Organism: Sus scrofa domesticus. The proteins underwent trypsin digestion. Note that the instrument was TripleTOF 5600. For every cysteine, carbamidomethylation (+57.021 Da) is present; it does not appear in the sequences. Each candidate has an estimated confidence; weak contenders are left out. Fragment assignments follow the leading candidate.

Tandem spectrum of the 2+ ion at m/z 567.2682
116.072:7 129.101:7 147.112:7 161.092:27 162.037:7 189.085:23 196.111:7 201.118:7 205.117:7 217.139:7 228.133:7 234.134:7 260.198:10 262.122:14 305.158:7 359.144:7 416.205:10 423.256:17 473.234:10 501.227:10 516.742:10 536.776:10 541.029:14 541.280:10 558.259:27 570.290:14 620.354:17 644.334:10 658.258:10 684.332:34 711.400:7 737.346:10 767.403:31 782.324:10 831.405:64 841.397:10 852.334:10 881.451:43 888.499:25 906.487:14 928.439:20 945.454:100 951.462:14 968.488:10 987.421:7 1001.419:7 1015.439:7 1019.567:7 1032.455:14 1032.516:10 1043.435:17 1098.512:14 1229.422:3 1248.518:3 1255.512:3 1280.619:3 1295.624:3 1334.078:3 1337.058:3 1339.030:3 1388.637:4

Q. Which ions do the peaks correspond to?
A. {"129.10": "y_1-H2O", "147.11": "y_1", "161.09": "a_2", "189.09": "b_2", "260.20": "y_2", "416.21": "y_6^2", "423.26": "y_3", "473.23": "y_7^2", "516.74": "y_8^2", "558.26": "prec-H2O^2", "570.29": "y_4", "684.33": "y_5", "767.40": "y_6-CH4SO", "831.41": "y_6", "881.45": "y_7-CH4SO", "928.44": "y_7-NH3", "945.45": "y_7", "987.42": "b_8", "1015.44": "y_8-NH3"}

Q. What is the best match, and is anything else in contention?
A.
#1 TSNFNM(ox)YLK (0.99)

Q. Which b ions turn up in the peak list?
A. b2 and b8.

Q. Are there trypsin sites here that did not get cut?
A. Missed sites: 0.

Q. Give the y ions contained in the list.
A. y1, y2, y3, y4, y5, y6, y7 and y8.